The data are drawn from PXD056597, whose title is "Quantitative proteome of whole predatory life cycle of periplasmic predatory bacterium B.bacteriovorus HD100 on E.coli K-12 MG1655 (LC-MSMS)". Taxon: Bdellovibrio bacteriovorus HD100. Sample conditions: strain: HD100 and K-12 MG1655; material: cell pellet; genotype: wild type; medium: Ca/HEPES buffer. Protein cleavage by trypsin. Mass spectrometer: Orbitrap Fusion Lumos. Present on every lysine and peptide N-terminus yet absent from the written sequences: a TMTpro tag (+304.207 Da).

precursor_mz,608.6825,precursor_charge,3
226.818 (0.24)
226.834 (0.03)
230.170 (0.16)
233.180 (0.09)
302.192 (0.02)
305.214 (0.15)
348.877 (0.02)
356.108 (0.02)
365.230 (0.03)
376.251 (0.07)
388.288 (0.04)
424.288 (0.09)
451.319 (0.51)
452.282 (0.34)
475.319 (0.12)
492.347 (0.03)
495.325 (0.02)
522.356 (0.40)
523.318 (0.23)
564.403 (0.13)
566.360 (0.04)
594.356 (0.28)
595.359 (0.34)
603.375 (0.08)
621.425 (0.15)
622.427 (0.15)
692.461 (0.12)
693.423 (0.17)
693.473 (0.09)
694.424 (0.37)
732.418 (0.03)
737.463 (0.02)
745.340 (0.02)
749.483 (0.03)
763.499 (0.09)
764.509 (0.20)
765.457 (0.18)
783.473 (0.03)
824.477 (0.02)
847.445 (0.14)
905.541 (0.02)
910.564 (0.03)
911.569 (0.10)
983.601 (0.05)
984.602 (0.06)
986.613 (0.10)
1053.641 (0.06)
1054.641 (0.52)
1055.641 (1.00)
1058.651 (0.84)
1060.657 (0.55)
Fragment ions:
451.319 → y_1 +K
564.403 → y_2 +I
692.461 → y_3 +Q
749.483 → y_4 +G
376.251 → b_1 +A
475.319 → b_2 +V
603.375 → b_3 +Q
732.418 → b_4 +E
847.445 → b_5 +D
305.214 → tag ion
Top hit: AVQEDLDGQIK, probability 0.90
Modifications: only the fixed ones; Theoretical neutral mass: 1823.0286 Da; Bond coverage: 9 of 10; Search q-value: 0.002; Protein match: Flagellar hook-associated protein 1 (flgK, Q6MQD3); Protein positions: 157-167; Species: Bdellovibrio bacteriovorus; Stretches of unproven order: L6-D7